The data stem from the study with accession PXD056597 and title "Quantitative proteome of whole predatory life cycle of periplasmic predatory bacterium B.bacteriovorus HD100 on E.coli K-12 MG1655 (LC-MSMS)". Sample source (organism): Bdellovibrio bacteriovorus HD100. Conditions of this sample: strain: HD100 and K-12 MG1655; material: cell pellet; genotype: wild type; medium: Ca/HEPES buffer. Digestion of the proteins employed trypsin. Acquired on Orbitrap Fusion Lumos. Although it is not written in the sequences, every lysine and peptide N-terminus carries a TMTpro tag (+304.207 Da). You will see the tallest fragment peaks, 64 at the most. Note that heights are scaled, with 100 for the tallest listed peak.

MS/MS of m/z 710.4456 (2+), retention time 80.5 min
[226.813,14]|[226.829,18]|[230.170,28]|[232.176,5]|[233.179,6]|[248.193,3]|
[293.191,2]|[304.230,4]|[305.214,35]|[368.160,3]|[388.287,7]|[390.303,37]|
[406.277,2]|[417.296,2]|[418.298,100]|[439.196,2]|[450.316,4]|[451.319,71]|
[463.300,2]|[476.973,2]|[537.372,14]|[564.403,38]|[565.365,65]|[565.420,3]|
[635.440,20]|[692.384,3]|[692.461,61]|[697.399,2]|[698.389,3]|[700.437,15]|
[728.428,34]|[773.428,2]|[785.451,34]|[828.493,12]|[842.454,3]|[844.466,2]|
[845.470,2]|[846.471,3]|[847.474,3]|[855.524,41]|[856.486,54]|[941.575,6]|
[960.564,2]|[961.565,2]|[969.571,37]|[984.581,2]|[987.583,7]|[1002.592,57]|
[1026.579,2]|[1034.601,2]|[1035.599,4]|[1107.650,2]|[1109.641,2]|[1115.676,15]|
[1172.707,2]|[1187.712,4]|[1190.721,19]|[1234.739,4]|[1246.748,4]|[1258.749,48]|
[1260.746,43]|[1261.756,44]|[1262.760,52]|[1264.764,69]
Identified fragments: 418.298 -> b1 | 451.319 -> y1 | 565.365 -> b2 | 692.461 -> y4 | 1002.592 -> y6 | 856.486 -> b5 | 855.524 -> y5 | 564.403 -> y2 | 390.303 -> a1 | 969.571 -> b6 | 305.214 -> cleaved tag | 728.428 -> b3 | 785.451 -> b4 | 635.440 -> y3 | 700.437 -> a3 | 537.372 -> a2 | 828.493 -> a5 | 941.575 -> a6 | 368.160 -> FYG internal | 439.196 -> FYGA internal
Top candidate: LFYGALK (confidence 99%)
Bond coverage: 6 of 6
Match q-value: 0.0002
Protein: Small ribosomal subunit protein uS7 (rpsG, Q6MJ12)
Species: Bdellovibrio bacteriovorus